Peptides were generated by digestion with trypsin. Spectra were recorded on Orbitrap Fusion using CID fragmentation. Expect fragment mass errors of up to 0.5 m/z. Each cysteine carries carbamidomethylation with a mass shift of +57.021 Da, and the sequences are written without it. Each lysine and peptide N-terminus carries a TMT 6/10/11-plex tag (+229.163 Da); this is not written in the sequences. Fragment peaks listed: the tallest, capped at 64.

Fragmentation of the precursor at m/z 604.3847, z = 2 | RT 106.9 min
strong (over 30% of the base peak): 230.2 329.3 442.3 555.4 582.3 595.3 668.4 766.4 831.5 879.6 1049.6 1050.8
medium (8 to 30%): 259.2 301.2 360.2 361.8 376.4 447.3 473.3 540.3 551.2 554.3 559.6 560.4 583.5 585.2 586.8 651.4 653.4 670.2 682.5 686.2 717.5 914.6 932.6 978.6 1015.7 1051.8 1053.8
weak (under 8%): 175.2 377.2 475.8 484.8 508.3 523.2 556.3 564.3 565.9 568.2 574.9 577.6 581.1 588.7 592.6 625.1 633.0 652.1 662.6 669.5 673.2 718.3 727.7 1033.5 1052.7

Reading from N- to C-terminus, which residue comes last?
R, that is, arginine.

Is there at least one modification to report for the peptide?
No modification to report.

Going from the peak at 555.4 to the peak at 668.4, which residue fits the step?
Spacing 113.0 -> leucine or isoleucine (L/I), residue mass 113.1.

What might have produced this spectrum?
VLILYTTR
P(correct): 0.99

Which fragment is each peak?
175.2 = y1+, 259.2 = y2-NH3+, 301.2 = a1+, 329.3 = b1+, 360.2 = y3-NH3+, 442.3 = b2+, 523.2 = y4-NH3+, 540.3 = y4+, 555.4 = b3+, 556.3 = b3+ iso1, 595.3 = parent-H2O++, 653.4 = y5+, 668.4 = b4+, 669.5 = b4+ iso1, 766.4 = y6+, 831.5 = b5+, 879.6 = y7+, 914.6 = b6-H2O+, 932.6 = b6+, 1015.7 = b7-H2O+, 1033.5 = b7+

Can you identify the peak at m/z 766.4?
You are looking at y6+ at m/z 766.4, which corresponds to the last 6 residues (ILYTTR), charge 1+.